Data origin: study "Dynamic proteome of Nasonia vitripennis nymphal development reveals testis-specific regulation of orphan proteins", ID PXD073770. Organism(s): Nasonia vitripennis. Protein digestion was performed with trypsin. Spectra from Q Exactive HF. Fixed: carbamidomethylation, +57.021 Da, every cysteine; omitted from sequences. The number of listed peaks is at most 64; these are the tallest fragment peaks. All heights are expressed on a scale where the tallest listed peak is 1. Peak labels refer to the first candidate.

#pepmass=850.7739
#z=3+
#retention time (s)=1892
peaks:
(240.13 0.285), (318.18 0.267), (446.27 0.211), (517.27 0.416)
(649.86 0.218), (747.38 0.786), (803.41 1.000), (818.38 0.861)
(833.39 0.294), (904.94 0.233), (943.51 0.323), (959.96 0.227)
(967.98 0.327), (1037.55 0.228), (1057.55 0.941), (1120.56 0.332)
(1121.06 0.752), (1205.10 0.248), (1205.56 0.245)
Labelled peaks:
240.13: b3
318.18: y3
517.27: y5
649.86: y12²⁺
747.38: b15²⁺
803.41: y23³⁺
943.51: y9
967.98: y18²⁺
1057.55: y10
1120.56: y21²⁺
1121.06: y21²⁺ M+1
Best candidate: AAPAPAHHDASPEKLNEAIIAQGNK [90%]
Mods: none | Calculated mass: 2549.2986 Da | Precursor mass error: +0.5 ppm | Matched intensity: 69% | Bond coverage: 9 of 24 | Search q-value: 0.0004 | Residues whose order the peaks leave open: P5-H7, H8-E13, K14-L15, E17-I20, A21-Q22, G23-K25